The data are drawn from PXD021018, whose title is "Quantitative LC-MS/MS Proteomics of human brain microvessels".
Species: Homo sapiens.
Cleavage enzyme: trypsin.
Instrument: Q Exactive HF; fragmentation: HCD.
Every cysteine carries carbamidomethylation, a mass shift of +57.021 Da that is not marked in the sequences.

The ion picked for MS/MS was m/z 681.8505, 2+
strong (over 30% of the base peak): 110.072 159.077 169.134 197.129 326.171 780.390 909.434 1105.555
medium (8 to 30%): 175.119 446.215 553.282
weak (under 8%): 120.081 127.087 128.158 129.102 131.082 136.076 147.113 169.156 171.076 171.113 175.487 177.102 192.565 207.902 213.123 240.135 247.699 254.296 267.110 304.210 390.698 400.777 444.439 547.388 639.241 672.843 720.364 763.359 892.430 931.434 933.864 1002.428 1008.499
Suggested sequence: SAVPVEPGQWHR
Probability correct: 0.99
Other contenders: none
PTMs: none
Molecular formula: C61H91N19O17
Theoretical neutral mass: 1361.6840 Da
Error: +1.8 ppm
Share of listed intensity explained: 78%
Protein: Agrin (AGRN, O00468)
Position in protein: 1445-1456
Organism: Homo sapiens
Measured neutral mass: 1361.686 Da
Peaks accounted for:
110.07  imm. H
131.08  a2
159.08  b2
169.13  int VP-CO
171.11  int AV
175.12  y1
197.13  int VP
240.14  b3-H2O
326.17  int PVE
390.70  y6^2+
446.22  y7-H2O^2+
553.28  y9^2+
672.84  p-H2O^2+
763.36  y6-NH3
780.39  y6
909.43  y7
1008.50  y8
1105.56  y9